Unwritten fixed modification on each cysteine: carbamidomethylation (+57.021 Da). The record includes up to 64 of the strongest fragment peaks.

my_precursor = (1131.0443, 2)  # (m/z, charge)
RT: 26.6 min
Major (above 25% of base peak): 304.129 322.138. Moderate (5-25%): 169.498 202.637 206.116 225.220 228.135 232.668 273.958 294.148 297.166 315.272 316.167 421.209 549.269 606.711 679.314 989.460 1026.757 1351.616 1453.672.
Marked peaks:
294.148  y2 +M(+15.99)K
989.460  y9
1351.616  y12 +NTF
322.138  b3 +SSF
421.209  b4 +V
549.269  b5 +Q
304.129  b3-H2O
679.314  b6-NH3
228.135  int(VQ)
Best match: SSFVQFLTNTFSTGSYSLM(+15.99)K (90%)
Elemental formula: C102H153N23O33S | Theoretical neutral mass: 2260.0722 Da | Explained intensity: 73% | Bond coverage: 6 of 19 | Protein: Cag pathogenicity island protein CagA (CagA, A0A097ZNM1) | Protein positions: 1139-1158 | Species: Helicobacter pylori | Observed mass: 2260.074 Da | Residues the ladder does not order: S1-F3, F6-T8, N9-F11, S12-L18, M19-K20

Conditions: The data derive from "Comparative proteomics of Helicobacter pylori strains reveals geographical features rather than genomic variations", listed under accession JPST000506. Conditions of this sample: organism: Helicobacter pylori. Proteins were subjected to digestion with trypsin.